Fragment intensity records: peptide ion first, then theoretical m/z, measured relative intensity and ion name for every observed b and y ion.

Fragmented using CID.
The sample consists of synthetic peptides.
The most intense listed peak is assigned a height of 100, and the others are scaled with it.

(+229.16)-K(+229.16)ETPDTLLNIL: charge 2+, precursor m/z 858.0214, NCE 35
(515.303, 12) (b5(2+))
(565.827, 2) (b6(2+))
(622.369, 13) (b7(2+))
(678.911, 21) (b8(2+))
(716.471, 2) (b2)
(735.932, 100) (b9(2+))
(792.474, 73) (b10(2+))
(801.472, 1) (y7)
(817.518, 3) (b3)
(1029.598, 4) (b5)
(1243.730, 2) (b7)
(1356.814, 2) (b8)

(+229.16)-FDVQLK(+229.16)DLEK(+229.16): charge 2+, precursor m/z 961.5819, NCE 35
(376.276, 31) (y1)
(377.239, 9) (b1)
(492.266, 52) (b2)
(505.318, 10) (y2)
(545.847, 4) (y5(2+))
(591.334, 10) (b3)
(595.371, 3) (b6(2+))
(602.389, 6) (y6(2+))
(618.402, 94) (y3)
(652.884, 36) (b7(2+))
(666.419, 6) (y7(2+))
(709.426, 6) (b8(2+))
(715.953, 88) (y8(2+))
(719.393, 20) (b4)
(733.429, 21) (y4)
(773.948, 30) (b9(2+))
(832.477, 15) (b5)
(1090.687, 19) (y5)
(1189.734, 16) (b6)
(1203.771, 18) (y6)
(1304.761, 100) (b7)
(1331.830, 11) (y7)
(1417.846, 10) (b8)
(1430.898, 35) (y8)
(1545.925, 13) (y9)
(1546.888, 36) (b9)

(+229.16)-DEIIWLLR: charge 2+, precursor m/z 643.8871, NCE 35
(288.203, 3) (y2)
(345.197, 26) (b1)
(401.287, 6) (y3)
(474.240, 35) (b2)
(587.324, 49) (b3)
(700.450, 100) (y5)
(813.535, 44) (y6)
(886.487, 65) (b5)
(942.577, 35) (y7)
(999.571, 63) (b6)
(1112.655, 35) (b7)

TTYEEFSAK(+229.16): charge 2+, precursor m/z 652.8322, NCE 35
(366.166, 1) (b3)
(376.276, 100) (y1)
(405.732, 2) (y5(2+))
(447.313, 72) (y2)
(470.253, 1) (y6(2+))
(495.209, 12) (b4)
(534.345, 99) (y3)
(551.785, 52) (y7(2+))
(602.308, 3) (y8(2+))
(624.251, 33) (b5)
(681.413, 58) (y4)
(771.320, 34) (b6)
(810.456, 29) (y5)
(858.352, 21) (b7)
(929.389, 27) (b8)
(939.498, 16) (y6)
(1102.562, 5) (y7)

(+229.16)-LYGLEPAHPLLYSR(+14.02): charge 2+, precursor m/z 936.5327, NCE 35
(343.254, 12) (b1)
(439.230, 2) (y3)
(506.318, 14) (b2)
(534.303, 1) (y9(2+))
(552.314, 3) (y4)
(555.811, 7) (b8(2+))
(563.339, 14) (b3)
(604.337, 3) (b9(2+))
(660.879, 13) (b10(2+))
(665.398, 2) (y5)
(676.423, 24) (b4)
(717.421, 14) (b11(2+))
(762.451, 30) (y6)
(765.409, 6) (y13(2+))
(798.953, 8) (b12(2+))
(805.466, 84) (b5)
(842.469, 4) (b13(2+))
(899.510, 38) (y7)
(902.518, 6) (b6)
(970.547, 3) (y8)
(973.556, 11) (b7)
(1067.600, 100) (y9)
(1110.615, 23) (b8)
(1196.642, 25) (y10)
(1309.726, 6) (y11)
(1320.751, 2) (b10)
(1366.748, 21) (y12)
(1433.835, 3) (b11)
(1529.811, 21) (y13)
(1683.931, 3) (b13)

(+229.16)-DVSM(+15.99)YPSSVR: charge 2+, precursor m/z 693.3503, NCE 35
(273.156, 7) (y5(2+))
(274.187, 10) (y2)
(345.197, 100) (b1)
(354.687, 1) (y6(2+))
(361.219, 11) (y3)
(428.205, 2) (y7(2+))
(444.266, 56) (b2)
(448.251, 4) (y4)
(521.255, 1) (y9(2+))
(531.298, 30) (b3)
(545.304, 60) (y5)
(678.333, 67) (b4)
(708.367, 61) (y6)
(841.396, 100) (b5)
(855.403, 15) (y7)
(938.449, 3) (b6)
(942.435, 45) (y8)
(1025.481, 20) (b7)
(1041.503, 62) (y9)
(1112.513, 10) (b8)
(1211.582, 35) (b9)

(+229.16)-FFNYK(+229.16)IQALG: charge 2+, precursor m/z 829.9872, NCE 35
(377.239, 6) (b1)
(524.307, 4) (b2)
(579.839, 13) (b5(2+))
(636.381, 15) (b6(2+))
(638.350, 6) (b3)
(700.411, 90) (b7(2+))
(735.929, 100) (b8(2+))
(792.471, 62) (b9(2+))
(801.413, 4) (b4)
(858.561, 5) (y6)
(1021.624, 4) (y7)
(1135.667, 6) (y8)
(1158.671, 4) (b5)
(1271.755, 4) (b6)
(1282.736, 8) (y9)

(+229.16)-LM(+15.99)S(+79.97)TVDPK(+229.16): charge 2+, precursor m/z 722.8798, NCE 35
(343.254, 2) (b1)
(376.276, 3) (y1)
(473.328, 100) (y2)
(490.290, 1) (b2)
(588.355, 3) (y3)
(687.424, 2) (y4)
(788.472, 5) (y5)
(857.404, 4) (b5)
(955.470, 1) (y6)
(972.431, 52) (b6)

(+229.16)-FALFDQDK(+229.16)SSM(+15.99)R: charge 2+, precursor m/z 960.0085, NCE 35
(377.239, 7) (b1)
(448.276, 12) (b2)
(496.218, 1) (y4)
(548.785, 4) (y7(2+))
(561.360, 14) (b3)
(708.428, 10) (b4)
(771.893, 6) (y11(2+))
(799.435, 2) (b10(2+))
(823.455, 100) (b5)
(853.476, 50) (y5)
(872.953, 5) (b11(2+))
(968.503, 2) (y6)
(1066.541, 100) (b7)
(1096.562, 35) (y7)
(1211.589, 4) (y8)
(1358.657, 6) (y9)
(1423.799, 4) (b8)
(1471.741, 3) (y10)
(1510.831, 2) (b9)
(1542.778, 3) (y11)
(1744.898, 2) (b11)

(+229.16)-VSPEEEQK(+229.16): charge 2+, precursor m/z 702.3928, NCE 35
(329.239, 47) (b1)
(376.276, 48) (y1)
(381.713, 3) (y4(2+))
(416.271, 47) (b2)
(504.334, 42) (y2)
(538.277, 7) (y7(2+))
(633.377, 32) (y3)
(642.366, 38) (b4)
(762.419, 37) (y4)
(771.409, 33) (b5)
(891.462, 10) (y5)
(900.451, 40) (b6)
(988.515, 92) (y6)
(1028.510, 22) (b7)
(1075.547, 100) (y7)

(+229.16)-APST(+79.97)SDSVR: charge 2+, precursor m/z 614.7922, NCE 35
(175.119, 10) (y1)
(238.627, 4) (y4(2+))
(274.187, 15) (y2)
(301.207, 43) (b1)
(361.219, 81) (y3)
(372.650, 3) (y6(2+))
(398.260, 5) (b2)
(416.166, 5) (y7(2+))
(464.692, 5) (y8(2+))
(476.246, 12) (y4)
(485.292, 13) (b3)
(563.278, 100) (y5)
(666.306, 7) (b4)
(744.292, 3) (y6)
(753.338, 5) (b5)
(831.324, 14) (y7)
(868.365, 48) (b6)
(928.377, 31) (y8)
(955.397, 5) (b7)
(1054.466, 6) (b8)